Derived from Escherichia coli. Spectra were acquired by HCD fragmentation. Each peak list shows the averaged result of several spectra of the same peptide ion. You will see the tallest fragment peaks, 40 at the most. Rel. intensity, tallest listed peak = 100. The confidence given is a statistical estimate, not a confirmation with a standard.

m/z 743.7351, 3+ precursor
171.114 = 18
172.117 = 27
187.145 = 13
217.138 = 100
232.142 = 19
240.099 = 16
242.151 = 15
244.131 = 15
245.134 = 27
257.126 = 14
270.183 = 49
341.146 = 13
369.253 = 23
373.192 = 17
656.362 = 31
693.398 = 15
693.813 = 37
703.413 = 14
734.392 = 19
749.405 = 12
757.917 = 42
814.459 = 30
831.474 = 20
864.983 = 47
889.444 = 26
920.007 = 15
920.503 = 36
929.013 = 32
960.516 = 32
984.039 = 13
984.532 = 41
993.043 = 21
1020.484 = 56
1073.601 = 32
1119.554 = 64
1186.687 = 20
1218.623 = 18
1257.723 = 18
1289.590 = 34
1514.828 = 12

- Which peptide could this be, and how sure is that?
  MLQQTIEQALLEQGRITEK
Assignment confidence: high, 99%
Other possibilities: none

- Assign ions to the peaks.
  [(217.14, "a2"), (242.15, "internal-LQ"), (245.13, "b2"), (257.13, "internal-QQ"), (373.19, "b3"), (693.40, "y12^2"), (703.41, "y6"), (749.41, "y13-NH3^2"), (757.92, "y13^2"), (814.46, "y14^2"), (831.47, "y7"), (864.98, "y15^2"), (920.01, "y16-H2O^2"), (920.50, "y16-NH3^2"), (929.01, "y16^2"), (960.52, "y8"), (984.04, "y17-H2O^2"), (984.53, "y17-NH3^2"), (993.04, "y17^2"), (1073.60, "y9"), (1186.69, "y10"), (1257.72, "y11"), (1514.83, "y13")]

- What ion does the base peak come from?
  It is a2 at m/z 217.138: the first 2 residues (ML), charge 1+, minus CO.

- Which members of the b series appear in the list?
  b2 and b3.